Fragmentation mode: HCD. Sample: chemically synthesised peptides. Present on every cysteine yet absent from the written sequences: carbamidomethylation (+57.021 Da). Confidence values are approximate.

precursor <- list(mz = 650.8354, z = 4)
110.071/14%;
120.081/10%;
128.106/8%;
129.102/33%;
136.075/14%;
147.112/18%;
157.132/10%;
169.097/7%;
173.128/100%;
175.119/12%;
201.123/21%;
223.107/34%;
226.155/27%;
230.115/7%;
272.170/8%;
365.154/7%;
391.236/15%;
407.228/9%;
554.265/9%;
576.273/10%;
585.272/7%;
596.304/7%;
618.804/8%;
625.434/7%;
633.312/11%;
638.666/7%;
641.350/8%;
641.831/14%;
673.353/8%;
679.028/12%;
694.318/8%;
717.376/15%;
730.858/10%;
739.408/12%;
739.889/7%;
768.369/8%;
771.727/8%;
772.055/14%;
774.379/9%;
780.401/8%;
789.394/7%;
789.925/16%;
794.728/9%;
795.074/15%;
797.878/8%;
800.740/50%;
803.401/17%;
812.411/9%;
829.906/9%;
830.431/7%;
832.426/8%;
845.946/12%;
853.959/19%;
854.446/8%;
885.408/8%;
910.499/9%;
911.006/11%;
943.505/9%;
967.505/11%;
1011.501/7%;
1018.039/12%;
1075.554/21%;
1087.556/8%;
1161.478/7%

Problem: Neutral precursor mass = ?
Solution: Take the m/z, subtract 1.00728, multiply what remains by 4, and you get 2599.312 Da.

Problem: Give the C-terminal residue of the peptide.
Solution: It is lysine (K).

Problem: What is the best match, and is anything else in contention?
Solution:
#1 SISYDTNLQTHQRIHTGEKPFK (very strong, 99%)

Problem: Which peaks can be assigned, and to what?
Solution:
| m/z | ion |
|---|---|
| 147.112 | y1 |
| 391.236 | y3 |
| 943.505 | y8 |
| 739.408 | y12++ |
| 789.925 | y13++ |
| 853.959 | y14++ |
| 910.499 | y15++ |
| 967.505 | y16++ |
| 1018.039 | y17++ |
| 679.028 | y17+++ |
| 1075.554 | y18++ |
| 717.376 | y18+++ |
| 771.727 | y19+++ |
| 800.740 | y20+++ |
| 201.123 | b2 |
| 129.102 | y1-H2O |
| 173.128 | a2 |
| 226.155 | int. KP |
| 230.115 | int. QT |
| 110.071 | immonium H |
| 120.081 | immonium F |
| 136.075 | immonium Y |
| 772.055 | y19+++ isotope |
| 911.006 | y15++ isotope |

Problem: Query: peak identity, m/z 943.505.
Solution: m/z 943.505 represents y8, namely the last 8 residues (HTGEKPFK), charge 1+.

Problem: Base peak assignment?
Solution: The ion a2 accounts for m/z 173.128: the first 2 residues (SI), charge 1+, minus CO.